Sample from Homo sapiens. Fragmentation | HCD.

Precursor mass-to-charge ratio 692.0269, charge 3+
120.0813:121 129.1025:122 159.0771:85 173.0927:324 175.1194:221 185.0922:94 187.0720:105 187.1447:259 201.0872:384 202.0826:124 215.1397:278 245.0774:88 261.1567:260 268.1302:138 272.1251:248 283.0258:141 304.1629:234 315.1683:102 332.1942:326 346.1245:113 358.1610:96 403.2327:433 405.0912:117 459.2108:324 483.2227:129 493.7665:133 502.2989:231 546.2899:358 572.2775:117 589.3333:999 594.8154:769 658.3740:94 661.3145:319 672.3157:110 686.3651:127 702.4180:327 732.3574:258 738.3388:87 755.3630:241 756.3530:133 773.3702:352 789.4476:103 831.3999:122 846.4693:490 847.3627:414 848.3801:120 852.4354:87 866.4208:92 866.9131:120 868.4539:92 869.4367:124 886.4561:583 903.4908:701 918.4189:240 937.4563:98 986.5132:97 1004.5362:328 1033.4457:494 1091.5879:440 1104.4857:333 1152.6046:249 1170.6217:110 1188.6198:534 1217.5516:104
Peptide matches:
1. LTDELSNLPSTGGSLSVAAGGK (confidence 0.99)
Mods: none; Chemical formula: C87H148N24O34; Monoisotopic mass: 2073.0590 Da; Precursor mass error: -0.1 ppm; From protein: Charged multivesicular body protein 2a (CHMP2A, O43633); Stretches of unproven order: L1-T2, D3-E4, L5-N7, G20-K22
Fragment annotation: {"261.1567": "y3 +GGK", "332.1942": "y4 +A", "403.2327": "y5 +A", "502.2989": "y6 +V", "589.3333": "y7 +S", "702.4180": "y8 +L", "789.4476": "y9 +S", "846.4693": "y10 +G", "903.4908": "y11 +G", "1004.5362": "y12 +T", "546.2899": "y13++ +S", "1188.6198": "y14 +P", "594.8154": "y14++", "215.1397": "b2 +LT", "459.2108": "b4 +DE", "773.3702": "b7 +LSN", "886.4561": "b8 +L", "129.1025": "y1-H2O", "315.1683": "y4-NH3", "493.7665": "y12-H2O++", "1170.6217": "y14-H2O", "755.3630": "b7-H2O", "868.4539": "b8-H2O", "869.4367": "b8-NH3", "187.1447": "a2", "159.0771": "TG internal", "185.0922": "PS internal", "202.0826": "SN internal", "245.0774": "DE internal", "346.1245": "TDE internal", "358.1610": "DEL internal"}